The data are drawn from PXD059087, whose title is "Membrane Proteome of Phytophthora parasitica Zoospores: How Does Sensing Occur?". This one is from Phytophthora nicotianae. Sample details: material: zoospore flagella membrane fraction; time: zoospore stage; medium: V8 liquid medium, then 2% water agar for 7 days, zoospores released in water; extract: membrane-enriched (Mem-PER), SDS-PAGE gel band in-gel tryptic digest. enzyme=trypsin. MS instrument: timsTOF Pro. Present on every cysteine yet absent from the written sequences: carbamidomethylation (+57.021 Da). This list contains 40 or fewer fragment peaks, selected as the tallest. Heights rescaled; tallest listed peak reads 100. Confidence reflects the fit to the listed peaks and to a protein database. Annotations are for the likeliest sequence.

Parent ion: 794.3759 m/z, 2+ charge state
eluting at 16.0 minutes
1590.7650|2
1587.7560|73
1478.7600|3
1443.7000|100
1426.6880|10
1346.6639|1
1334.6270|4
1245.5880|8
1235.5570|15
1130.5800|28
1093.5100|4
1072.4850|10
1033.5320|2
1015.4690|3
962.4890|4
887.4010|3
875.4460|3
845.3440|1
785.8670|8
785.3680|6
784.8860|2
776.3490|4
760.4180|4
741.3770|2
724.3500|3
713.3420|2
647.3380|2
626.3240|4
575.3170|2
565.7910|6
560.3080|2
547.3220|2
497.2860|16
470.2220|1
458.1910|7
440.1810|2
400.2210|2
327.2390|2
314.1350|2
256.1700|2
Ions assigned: 560.3080 (y5), 647.3380 (y6 +S), 760.4180 (y7 +L), 875.4460 (y8 +D), 962.4890 (y9 +S), 1033.5320 (y10 +A), 1130.5800 (y11 +P), 565.7910 (y11++), 1245.5880 (y12 +D), 1346.6639 (y13 +T), 1443.7000 (y14 +P), 458.1910 (b5), 1426.6880 (y14-NH3), 713.3420 (y14-H2O++), 440.1810 (b5-H2O), 785.3680 (p-H2O++), 785.8670 (p-NH3++), 1587.7560 (p), 314.1350 (int(PTD))
Candidate: GSPTDPASDLSTTNPK (very high)
PTMs: none; Chemical formula: C65H106N18O28; Precursor mass error: -3.2 ppm; Intensity explained: 76%; Bonds covered: 10 of 15; Organism: Phytophthora nicotianae; Measured neutral mass: 1586.737 Da; Cleavage: one end was not made by the enzyme; Order not fixed by the main ion series: G1-S2, T12-K16